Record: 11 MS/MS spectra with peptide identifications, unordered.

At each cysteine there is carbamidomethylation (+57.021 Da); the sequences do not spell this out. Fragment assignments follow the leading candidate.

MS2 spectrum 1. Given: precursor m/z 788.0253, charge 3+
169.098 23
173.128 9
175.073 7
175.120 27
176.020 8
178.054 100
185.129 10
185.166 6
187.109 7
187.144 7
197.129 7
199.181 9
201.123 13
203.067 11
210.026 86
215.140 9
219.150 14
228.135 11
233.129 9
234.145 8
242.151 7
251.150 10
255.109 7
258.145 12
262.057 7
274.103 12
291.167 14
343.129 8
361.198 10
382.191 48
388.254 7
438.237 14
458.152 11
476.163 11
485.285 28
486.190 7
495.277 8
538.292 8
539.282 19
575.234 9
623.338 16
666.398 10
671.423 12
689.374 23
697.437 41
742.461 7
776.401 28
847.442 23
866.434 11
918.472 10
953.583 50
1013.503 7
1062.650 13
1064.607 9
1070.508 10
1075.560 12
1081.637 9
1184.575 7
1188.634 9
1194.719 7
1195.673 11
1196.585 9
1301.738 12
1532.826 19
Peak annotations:
* 234.145 = y(2) +SK
* 291.167 = y(3) +G
* 438.237 = y(4) +F
* 539.282 = y(5) +T
* 866.434 = y(8) +NNV
* 1013.503 = y(9) +F
* 1184.575 = y(11) +NG
* 203.067 = b(2) +SD
* 476.163 = b(5) +SAD
* 575.234 = b(6) +V
* 343.129 = b(4)-H2O
* 458.152 = b(5)-H2O
* 175.073 = a(2)
Rank 1: SDSADVPAFSNSNGFNNVTFGSK
Probability: 90%
Alternatives: nothing close
Formula: C101H148N28O38 | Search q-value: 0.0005 | Protein's organism: Saccharomyces cerevisiae

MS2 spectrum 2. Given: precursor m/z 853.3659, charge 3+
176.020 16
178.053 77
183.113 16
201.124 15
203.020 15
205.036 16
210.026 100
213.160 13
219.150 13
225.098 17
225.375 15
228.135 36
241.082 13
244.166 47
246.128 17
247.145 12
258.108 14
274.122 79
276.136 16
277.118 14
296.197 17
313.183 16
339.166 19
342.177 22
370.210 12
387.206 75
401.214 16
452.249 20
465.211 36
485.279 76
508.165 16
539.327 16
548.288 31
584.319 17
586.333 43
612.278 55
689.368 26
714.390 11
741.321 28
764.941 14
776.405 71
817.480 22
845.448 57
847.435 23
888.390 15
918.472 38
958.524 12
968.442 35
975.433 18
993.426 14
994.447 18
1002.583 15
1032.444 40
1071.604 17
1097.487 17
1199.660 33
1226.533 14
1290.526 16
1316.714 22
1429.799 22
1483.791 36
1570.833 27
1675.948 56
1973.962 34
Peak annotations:
* 465.211 = y(4)
* 612.278 = y(5) +F
* 741.321 = y(6) +E
* 888.390 = y(7) +F
* 975.433 = y(8) +S
* 1032.444 = y(9) +G
* 1290.526 = y(11) +EE
* 274.122 = b(2) +IC
* 387.206 = b(3) +I
* 993.426 = b(9)
* 276.136 = y(2)-H2O
* 277.118 = y(2)-NH3
* 401.214 = y(4)-CH4SO
* 968.442 = y(9)-CH4SO
* 1097.487 = y(10)-CH4SO
* 1226.533 = y(11)-CH4SO
* 246.128 = a(2)
Rank 1: ICIVGGYDDFQEEGSFEFGNM[+15.9949]K
Probability: 90%
Alternatives: nothing close
Formula: C112H160N26O39S2 | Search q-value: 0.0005 | Protein's organism: Saccharomyces cerevisiae

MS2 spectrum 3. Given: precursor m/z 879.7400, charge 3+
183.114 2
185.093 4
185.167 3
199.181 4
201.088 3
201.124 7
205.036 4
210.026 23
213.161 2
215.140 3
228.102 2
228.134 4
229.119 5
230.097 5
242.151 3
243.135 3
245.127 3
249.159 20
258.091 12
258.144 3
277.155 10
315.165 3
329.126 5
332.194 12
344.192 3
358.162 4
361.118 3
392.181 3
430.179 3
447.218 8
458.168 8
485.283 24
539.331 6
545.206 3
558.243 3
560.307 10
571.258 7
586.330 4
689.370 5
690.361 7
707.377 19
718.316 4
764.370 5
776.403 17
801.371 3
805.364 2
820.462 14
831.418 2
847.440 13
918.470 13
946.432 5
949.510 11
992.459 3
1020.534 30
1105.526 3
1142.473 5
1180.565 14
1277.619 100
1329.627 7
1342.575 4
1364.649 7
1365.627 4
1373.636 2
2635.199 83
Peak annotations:
* 332.194 = y(3) +GQK
* 447.218 = y(4) +D
* 560.307 = y(5) +I
* 707.377 = y(6) +F
* 820.462 = y(7) +L
* 949.510 = y(8) +E
* 1020.534 = y(9) +A
* 1180.565 = y(10) +C
* 1277.619 = y(11) +P
* 1364.649 = y(12) +S
* 277.155 = b(2) +YL
* 392.181 = b(3) +D
* 258.144 = y(2)-NH3
* 315.165 = y(3)-NH3
* 689.370 = y(6)-H2O
* 1142.473 = b(11)-H2O
* 1342.575 = b(13)-H2O
* 249.159 = a(2)
* 183.114 = int SL-H2O
* 185.093 = int SP
* 201.088 = int AE
* 201.124 = int SL
* 215.140 = int EL-CO
* 229.119 = int LD
* 230.097 = int PC-CO
* 243.135 = int EL
* 258.091 = int PC
* 329.126 = int PCA
* 361.118 = int CAE
* 458.168 = int PCAE
* 571.258 = int PCAEL
Rank 1: YLDTTSSM[+15.9949]TGSLSPCAELFIDGQK
Probability: 99%
Alternatives: nothing close
Formula: C112H177N27O42S2 | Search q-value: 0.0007 | Protein's organism: Saccharomyces cerevisiae

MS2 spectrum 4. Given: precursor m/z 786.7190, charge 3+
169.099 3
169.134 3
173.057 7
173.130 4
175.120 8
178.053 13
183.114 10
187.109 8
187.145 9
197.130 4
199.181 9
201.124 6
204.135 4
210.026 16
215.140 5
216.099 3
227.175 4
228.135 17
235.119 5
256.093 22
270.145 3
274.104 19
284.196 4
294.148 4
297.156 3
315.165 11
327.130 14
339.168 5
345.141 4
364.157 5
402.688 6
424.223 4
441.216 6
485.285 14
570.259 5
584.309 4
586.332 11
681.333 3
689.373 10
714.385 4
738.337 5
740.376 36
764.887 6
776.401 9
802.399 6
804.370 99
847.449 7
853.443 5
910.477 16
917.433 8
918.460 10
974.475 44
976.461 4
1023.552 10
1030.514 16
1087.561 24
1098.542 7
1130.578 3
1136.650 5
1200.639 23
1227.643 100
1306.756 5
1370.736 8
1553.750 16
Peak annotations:
* 294.148 = y(2) +M[+15.9949]K
* 441.216 = y(3) +F
* 570.259 = y(4) +E
* 804.370 = y(6) +PH
* 402.688 = y(6)^2+
* 974.475 = y(8) +GI
* 1087.561 = y(9) +L
* 1200.639 = y(10) +L
* 1370.736 = y(12) +GI
* 228.135 = b(3) +GAV
* 315.165 = b(4) +S
* 740.376 = y(6)-CH4SO
* 910.477 = y(8)-CH4SO
* 1136.650 = y(10)-CH4SO
* 1306.756 = y(12)-CH4SO
* 297.156 = b(4)-H2O
* 284.196 = int GIL
Rank 1: GAVSSDGNGDGAGILLGIPHEFM[+15.9949]K
Probability: 90%
Alternatives: nothing close
Formula: C101H160N28O35S | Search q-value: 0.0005 | Protein's organism: Saccharomyces cerevisiae

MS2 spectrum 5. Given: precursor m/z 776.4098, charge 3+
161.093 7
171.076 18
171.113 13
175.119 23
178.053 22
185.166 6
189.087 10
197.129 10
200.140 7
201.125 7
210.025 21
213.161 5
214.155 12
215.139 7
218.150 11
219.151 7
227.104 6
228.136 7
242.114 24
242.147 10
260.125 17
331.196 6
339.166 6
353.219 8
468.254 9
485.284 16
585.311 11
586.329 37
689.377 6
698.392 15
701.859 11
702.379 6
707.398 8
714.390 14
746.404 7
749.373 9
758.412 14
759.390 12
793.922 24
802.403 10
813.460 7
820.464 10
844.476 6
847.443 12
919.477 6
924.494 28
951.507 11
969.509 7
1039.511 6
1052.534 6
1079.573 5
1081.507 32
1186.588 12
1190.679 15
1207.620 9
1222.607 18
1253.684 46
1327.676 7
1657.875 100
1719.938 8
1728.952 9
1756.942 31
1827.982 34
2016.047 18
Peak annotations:
* 175.119 = y(1) +R
* 820.464 = y(6)
* 951.507 = y(7) +M
* 1079.573 = y(8) +Q
* 1207.620 = y(9) +Q
* 242.147 = b(2) +QI
* 802.403 = b(13)-NH3^2+
* 214.155 = a(2)
Rank 1: QIILMQQHQQQMLIYQQR
Probability: 90%
Alternatives: nothing close
Formula: C101H167N31O28S2 | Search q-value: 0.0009 | Protein's organism: Saccharomyces cerevisiae

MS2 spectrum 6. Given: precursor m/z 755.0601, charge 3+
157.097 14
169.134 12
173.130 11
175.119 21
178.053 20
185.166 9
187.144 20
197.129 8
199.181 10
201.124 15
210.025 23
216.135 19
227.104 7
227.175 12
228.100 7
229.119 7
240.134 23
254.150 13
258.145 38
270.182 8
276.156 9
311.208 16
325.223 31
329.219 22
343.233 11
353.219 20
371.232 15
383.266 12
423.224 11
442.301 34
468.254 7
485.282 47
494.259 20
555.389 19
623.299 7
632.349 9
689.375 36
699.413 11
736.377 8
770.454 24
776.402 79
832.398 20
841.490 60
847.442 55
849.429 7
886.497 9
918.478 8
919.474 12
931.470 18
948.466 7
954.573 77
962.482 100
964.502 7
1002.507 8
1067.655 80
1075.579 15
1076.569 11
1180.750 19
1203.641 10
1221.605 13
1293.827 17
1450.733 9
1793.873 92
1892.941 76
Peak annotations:
* 276.156 = y(2) +EK
* 423.224 = y(3) +F
* 494.259 = y(4) +A
* 623.299 = y(5) +E
* 736.377 = y(6) +I
* 962.482 = y(8) +PE
* 1075.579 = y(9) +L
* 1203.641 = y(10) +K
* 1450.733 = y(12) +SC
* 776.402 = y(13)^2+ +T
* 1793.873 = y(16) +GGQ
* 1892.941 = y(17) +V
* 157.097 = b(2) +VG
* 258.145 = b(3) +T
* 371.232 = b(4) +I
* 240.134 = b(3)-H2O
* 353.219 = b(4)-H2O
* 343.233 = a(4)
* 270.182 = int IVG
Rank 1: VGTIVGGQTSCKLPEIEAFEK
Probability: 99%
Alternatives: nothing close
Formula: C99H163N25O33S | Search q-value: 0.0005 | Protein's organism: Saccharomyces cerevisiae

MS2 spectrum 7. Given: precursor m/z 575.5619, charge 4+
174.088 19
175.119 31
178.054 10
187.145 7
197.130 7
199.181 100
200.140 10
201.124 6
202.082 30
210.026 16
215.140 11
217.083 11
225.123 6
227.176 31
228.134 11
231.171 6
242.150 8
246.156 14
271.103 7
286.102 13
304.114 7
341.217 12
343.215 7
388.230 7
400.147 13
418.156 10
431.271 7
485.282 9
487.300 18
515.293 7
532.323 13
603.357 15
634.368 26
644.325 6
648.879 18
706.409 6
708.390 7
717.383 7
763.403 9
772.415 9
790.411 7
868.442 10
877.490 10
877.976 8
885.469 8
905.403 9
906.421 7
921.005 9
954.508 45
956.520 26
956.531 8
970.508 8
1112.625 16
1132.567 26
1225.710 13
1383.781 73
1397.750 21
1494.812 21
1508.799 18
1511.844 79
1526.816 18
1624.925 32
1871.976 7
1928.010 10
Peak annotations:
* 175.119 = y(1) +R
* 246.156 = y(2) +A
* 388.230 = y(4) +AA
* 242.150 = b(3) +AAV
* 341.217 = b(4) +V
* 634.368 = b(6) +HR
* 921.005 = b(18)^2+
* 956.520 = b(19)^2+ +A
Rank 1: AAVVHRIAHVTAEADADLAAAAR
Probability: 90%
Alternatives: nothing close
Formula: C98H163N33O31 | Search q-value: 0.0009 | Protein's organism: Chlamydomonas reinhardtii

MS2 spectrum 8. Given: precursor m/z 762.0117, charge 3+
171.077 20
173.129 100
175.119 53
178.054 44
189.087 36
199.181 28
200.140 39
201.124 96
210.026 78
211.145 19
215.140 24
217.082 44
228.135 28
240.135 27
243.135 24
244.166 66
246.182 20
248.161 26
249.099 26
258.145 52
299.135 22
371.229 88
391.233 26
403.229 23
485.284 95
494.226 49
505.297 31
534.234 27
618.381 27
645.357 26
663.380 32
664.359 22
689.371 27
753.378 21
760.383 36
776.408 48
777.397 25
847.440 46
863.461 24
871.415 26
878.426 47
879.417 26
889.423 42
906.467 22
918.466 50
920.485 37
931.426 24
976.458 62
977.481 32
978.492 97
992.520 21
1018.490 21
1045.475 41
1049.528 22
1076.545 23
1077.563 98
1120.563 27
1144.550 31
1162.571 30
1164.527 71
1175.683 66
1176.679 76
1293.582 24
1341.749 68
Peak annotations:
* 175.119 = y(1) +R
* 645.357 = y(5)
* 760.383 = y(6) +D
* 889.423 = y(7) +E
* 976.458 = y(8) +S
* 1164.527 = y(10) +GM
* 1293.582 = y(11) +E
* 871.415 = y(7)-H2O
Rank 1: FIQNCSQIEGMSEDDIELR
Probability: 90%
Alternatives: nothing close
Formula: C94H150N26O36S2 | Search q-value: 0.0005 | Protein's organism: Saccharomyces cerevisiae

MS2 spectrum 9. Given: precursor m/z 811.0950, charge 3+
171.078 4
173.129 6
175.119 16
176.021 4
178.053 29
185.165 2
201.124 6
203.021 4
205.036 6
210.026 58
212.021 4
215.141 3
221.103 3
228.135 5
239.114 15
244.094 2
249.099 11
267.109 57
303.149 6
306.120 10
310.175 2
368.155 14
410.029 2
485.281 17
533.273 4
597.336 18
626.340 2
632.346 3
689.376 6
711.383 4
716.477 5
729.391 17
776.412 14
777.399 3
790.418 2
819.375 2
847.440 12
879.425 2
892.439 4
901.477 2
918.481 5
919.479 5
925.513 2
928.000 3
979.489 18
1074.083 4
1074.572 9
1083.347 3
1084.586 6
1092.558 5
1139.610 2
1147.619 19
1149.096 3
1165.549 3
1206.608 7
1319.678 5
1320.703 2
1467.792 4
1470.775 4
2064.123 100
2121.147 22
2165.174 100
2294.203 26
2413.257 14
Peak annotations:
* 175.119 = y(1) +R
* 597.336 = y(5)
* 711.383 = y(6) +N
* 925.513 = y(8) +TL
* 1470.775 = y(13)
* 2064.123 = y(18)
* 2165.174 = y(19) +T
* 2294.203 = y(20) +E
* 1147.619 = y(20)^2+
* 267.109 = b(2) +HE
* 368.155 = b(3) +T
* 918.481 = y(16)-H2O^2+
* 1074.083 = y(19)-H2O^2+
* 1074.572 = y(19)-NH3^2+
* 249.099 = b(2)-H2O
* 239.114 = a(2)
* 215.141 = int TL
* 228.135 = int LN
Rank 1: HETPLNIRPTSPYTLNPPVER
Probability: 90%
Alternatives: nothing close
Formula: C108H171N31O33 | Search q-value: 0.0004 | Protein's organism: Saccharomyces cerevisiae

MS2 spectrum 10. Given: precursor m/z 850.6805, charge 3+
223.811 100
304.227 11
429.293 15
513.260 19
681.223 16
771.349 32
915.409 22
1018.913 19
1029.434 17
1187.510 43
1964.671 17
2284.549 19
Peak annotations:
* 513.260 = y(5)
* 771.349 = y(8) +GSN
* 915.409 = y(10) +GS
* 1029.434 = y(11) +N
* 1187.510 = y(13) +TG
* 1018.913 = y(20)^2+
Rank 1: GNNNNQDESDFQTGNGSGSNGHGSR
Probability: 90%
Alternatives: nothing close
Formula: C96H144N38O45 | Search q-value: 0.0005 | Protein's organism: Saccharomyces cerevisiae

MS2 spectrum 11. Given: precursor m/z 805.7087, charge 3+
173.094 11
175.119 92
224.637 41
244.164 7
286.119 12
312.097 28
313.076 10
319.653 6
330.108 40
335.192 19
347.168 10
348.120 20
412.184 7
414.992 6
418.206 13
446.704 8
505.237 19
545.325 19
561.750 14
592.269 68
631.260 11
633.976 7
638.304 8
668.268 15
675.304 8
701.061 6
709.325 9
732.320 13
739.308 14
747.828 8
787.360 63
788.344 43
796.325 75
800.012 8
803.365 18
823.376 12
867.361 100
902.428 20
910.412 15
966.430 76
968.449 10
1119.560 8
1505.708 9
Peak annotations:
* 335.192 = y(3) +STK
* 545.325 = y(5) +PI
* 1119.560 = y(11)
* 1505.708 = y(15)
* 638.304 = b(6)
* 319.653 = b(6)^2+
* 823.376 = b(8) +AN
* 910.412 = b(9) +S
* 561.750 = b(11)^2+ +PD
* 446.704 = b(9)-H2O^2+
Rank 1: RAEGSHANSPDSSNSNGTTPISTK
Probability: 90%
Alternatives: nothing close
Formula: C95H155N33O41 | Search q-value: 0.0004 | Protein's organism: Saccharomyces cerevisiae

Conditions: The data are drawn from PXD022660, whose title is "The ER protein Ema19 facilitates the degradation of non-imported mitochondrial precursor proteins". The study's record names Chlamydomonas reinhardtii and Saccharomyces cerevisiae. Digestion enzyme: trypsin. Mass spectrometer: Q Exactive HF. Fragments with a clear isotope pattern were recalculated as singly charged ions.